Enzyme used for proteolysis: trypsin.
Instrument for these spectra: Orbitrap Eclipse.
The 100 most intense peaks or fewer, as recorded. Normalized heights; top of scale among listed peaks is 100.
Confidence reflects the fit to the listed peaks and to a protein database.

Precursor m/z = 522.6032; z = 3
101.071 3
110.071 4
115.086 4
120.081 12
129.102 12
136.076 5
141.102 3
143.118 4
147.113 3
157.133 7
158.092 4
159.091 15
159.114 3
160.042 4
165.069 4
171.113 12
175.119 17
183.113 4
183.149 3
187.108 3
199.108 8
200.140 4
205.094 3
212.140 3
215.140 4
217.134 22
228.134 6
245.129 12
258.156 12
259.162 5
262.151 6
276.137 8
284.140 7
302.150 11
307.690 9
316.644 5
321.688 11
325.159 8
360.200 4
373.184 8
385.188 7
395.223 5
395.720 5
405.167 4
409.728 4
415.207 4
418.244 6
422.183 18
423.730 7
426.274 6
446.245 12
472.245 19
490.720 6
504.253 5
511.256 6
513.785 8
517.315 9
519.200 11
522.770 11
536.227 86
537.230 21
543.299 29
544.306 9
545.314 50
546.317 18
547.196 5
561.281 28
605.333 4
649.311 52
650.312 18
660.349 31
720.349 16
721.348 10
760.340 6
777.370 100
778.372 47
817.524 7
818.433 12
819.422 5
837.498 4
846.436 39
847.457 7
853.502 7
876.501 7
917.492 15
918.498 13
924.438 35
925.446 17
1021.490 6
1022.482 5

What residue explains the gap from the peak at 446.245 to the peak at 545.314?
For a gap of 99.069, the match is valine (V), with residue mass 99.068.

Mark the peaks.
* 175.119 = y1 +R
* 262.151 = y2 +S
* 422.183 = y3 +C(cam)
* 536.227 = y4 +N
* 649.311 = y5 +I
* 325.159 = y5^2
* 720.349 = y6 +A
* 777.370 = y7 +G
* 924.438 = y8 +F
* 1021.490 = y9 +P
* 511.256 = y9^2
* 276.137 = b2 +M(ox)K
* 446.245 = b4 +GI
* 545.314 = b5 +V
* 321.688 = b6^2 +P
* 395.223 = b7^2 +F
* 423.730 = b8^2 +G
* 917.492 = b9 +A
* 158.092 = y1-NH3
* 245.129 = y2-NH3
* 519.200 = y4-NH3
* 316.644 = y5-NH3^2
* 760.340 = y7-NH3
* 212.140 = b2-CH4SO
* 517.315 = a5
* 143.118 = internal-GI-CO
* 171.113 = internal-GI
* 200.140 = internal-IN-CO
* 228.134 = internal-IN
* 302.150 = internal-PFG
* 120.081 = immonium F
* 537.230 = y4+i
* 546.317 = b5+i
* 650.312 = y5+i
* 721.348 = y6+i
* 778.372 = y7+i
* 918.498 = b9+i
* 925.446 = y8+i

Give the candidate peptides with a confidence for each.
M(ox)KGIVPFGAINC(cam)SR 0.99

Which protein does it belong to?
Thioredoxin domain-containing protein (TGME49_204480, S8F2N8), residues 319 to 332.

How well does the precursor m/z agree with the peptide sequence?
The calculated m/z comes out at 522.6024, for an error of +1.5 ppm.

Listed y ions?
y1, y2, y3, y4, y5, y6, y7, y8 and y9.

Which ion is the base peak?
Assignment for m/z 777.370: y7, i.e. the last 7 residues (GAINCSR), charge 1+.